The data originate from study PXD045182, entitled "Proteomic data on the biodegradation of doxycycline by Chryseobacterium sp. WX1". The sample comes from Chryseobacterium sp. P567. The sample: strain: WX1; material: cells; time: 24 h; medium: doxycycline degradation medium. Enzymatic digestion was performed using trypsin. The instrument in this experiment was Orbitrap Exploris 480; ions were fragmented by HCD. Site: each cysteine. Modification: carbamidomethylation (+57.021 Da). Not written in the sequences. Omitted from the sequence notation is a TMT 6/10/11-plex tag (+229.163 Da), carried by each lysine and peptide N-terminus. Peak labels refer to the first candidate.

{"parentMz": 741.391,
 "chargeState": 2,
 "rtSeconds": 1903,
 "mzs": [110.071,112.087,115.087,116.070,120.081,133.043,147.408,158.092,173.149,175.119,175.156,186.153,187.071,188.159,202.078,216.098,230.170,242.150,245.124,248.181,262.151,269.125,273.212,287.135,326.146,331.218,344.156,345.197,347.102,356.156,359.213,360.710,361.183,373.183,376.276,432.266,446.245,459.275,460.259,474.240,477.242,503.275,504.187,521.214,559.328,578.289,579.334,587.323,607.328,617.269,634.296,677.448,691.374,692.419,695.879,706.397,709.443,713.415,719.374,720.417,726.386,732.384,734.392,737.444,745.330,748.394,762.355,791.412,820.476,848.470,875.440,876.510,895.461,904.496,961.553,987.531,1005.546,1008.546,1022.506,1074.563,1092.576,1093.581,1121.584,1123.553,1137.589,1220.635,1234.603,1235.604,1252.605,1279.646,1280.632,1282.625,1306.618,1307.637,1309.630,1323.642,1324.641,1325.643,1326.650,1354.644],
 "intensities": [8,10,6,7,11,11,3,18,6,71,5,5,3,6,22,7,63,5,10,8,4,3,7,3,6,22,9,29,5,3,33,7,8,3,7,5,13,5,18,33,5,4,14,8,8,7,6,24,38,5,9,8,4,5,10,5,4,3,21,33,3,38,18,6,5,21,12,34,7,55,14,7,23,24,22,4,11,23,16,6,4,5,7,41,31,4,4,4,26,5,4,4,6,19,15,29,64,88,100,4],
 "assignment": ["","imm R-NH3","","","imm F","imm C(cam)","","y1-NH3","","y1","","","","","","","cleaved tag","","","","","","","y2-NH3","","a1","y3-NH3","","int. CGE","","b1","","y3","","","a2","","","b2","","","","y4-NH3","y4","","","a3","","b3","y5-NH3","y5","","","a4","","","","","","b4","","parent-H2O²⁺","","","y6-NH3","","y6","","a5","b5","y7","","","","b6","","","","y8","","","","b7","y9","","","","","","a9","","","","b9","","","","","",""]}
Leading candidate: ETFLQLCGER
Confidence in the match: 0.90
PTMs: only the fixed ones
Backbone bonds with an ion: 8 of 9
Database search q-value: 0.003
Stretches of unproven order: G8-E9